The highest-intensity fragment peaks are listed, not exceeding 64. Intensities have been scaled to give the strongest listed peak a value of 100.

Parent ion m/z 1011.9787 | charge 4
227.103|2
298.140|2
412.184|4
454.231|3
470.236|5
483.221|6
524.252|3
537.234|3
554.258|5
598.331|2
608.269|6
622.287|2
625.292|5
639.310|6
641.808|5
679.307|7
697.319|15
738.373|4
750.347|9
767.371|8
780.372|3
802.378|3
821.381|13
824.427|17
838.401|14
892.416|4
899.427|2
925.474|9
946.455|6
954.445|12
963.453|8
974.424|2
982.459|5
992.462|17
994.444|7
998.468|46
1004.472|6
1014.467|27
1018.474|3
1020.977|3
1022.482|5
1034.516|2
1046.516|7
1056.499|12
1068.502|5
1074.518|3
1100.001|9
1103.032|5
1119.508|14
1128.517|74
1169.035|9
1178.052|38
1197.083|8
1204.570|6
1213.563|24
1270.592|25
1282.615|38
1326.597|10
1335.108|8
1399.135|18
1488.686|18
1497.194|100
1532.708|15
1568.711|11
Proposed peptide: [+42.0106]-ATPEANAAAAAAPVEQNAVGSADQGKDSQPEMTPEKHEGK [fairly confident, 90%]
Mass error: +2.2 ppm; Explained intensity: 77%; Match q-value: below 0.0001; Species: Toxoplasma gondii; Observed mass: 4043.886 Da; Order taken from the database: A1-A7, P13-V14, E15-Q16, S21-A22, G25-Q29, P30-E31, P34-E35, H37-K40
Peak assignments:
y28(2+) 1497.194
y21(2+) 1128.517
y28(3+) 998.468
y11 1282.615
y22(2+) 1178.052
y24(2+) 1270.592
y23(2+) 1213.563
y26(2+) 1399.135
b16-17 1488.686
y7 824.427
y29(2+) 1532.708
b7 697.319
y21-18(2+) 1119.508
b9-18 821.381
y9 1056.499
y17-18(2+) 954.445
y22-18(2+) 1169.035
y20(2+) 1100.001
y8 925.474
b8-18 750.347
y17(2+) 963.453
b7-18 679.307
b6-18 608.269
y23-18(2+) 1204.570
PVEQNA internal 639.310
PEANA internal 483.221
y11(2+) 641.808
PEANAA internal 554.258
y4 470.236
b10-18 892.416
PEAN internal 412.184
y18(2+) 1020.977
y8-18(2+) 454.231
PEA internal 298.140
PE internal 227.103
y5 598.331
y16(2+) 899.427

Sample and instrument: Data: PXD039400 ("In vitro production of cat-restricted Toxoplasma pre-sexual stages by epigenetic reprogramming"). Species listed for the study: Homo sapiens and Toxoplasma gondii RH. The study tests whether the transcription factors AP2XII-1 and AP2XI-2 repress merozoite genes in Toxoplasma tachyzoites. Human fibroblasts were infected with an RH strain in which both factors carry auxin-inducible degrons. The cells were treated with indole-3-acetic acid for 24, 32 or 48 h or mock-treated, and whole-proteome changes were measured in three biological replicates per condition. Infected human fibroblasts were lysed in cell lysis buffer. Proteins were stacked on a NuPAGE gel and digested in-gel with trypsin. NanoLC-MS/MS used a 200 cm µPAC column, a 360-min gradient and a Q Exactive HF. Recorded for this sample: strain: RH AP2XII-1 mAID / AP2XI-2 mAID; material: infected human foreskin fibroblast cells; genotype: AP2XII-1 and AP2XI-2 conditional double knockdown (auxin-inducible degron); treatment: indole-3-acetic acid (AP2 depletion); time: 48 h; medium: DMEM with 10% fetal bovine serum. Peptides were generated by digestion with trypsin. Mass spectrometer: Q Exactive HF.